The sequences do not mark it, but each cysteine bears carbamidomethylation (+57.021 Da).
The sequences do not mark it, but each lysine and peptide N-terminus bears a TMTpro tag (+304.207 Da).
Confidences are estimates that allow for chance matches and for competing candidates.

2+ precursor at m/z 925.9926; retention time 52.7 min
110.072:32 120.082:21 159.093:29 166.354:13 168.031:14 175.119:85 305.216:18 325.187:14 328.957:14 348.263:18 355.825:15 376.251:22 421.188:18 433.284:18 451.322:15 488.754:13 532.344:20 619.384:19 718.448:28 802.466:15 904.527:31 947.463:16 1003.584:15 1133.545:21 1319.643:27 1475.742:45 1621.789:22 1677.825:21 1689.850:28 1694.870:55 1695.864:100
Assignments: y(1)+ = 175.119; y(3)+ = 421.188; y(8)+ = 947.463; y(9)+ = 1133.545; y(11)+ = 1319.643; y(13)+ = 1475.742; b(1)+ = 376.251; b(3)+ = 532.344; b(4)+ = 619.384; b(5)+ = 718.448; b(6)+ = 904.527; b(7)+ = 1003.584; a(1)+ = 348.263; immonium W = 159.093; intact tag = 305.216
Sequence: AGVSVWVQAVEMDR
Reliability: 99%
Chemical formula: C75[13C]7H132N20[15N]2O24S
Theoretical neutral mass: 1849.9681 Da
Precursor error: +1.4 ppm
Intensity explained: 50%
Backbone bonds with an ion: 8 of 13
Protein match: START domain-containing protein 10 (Stard10, Q9JMD3)
Organism: Mus musculus
Order taken from the database: G2-V3, Q8-E11, M12-D13

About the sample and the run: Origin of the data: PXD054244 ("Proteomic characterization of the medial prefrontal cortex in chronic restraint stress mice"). Species sampled: Mus musculus. Conditions of this sample: material: medial prefrontal cortex. For digestion, trypsin was used. The mass spectrometer was Orbitrap Fusion Lumos.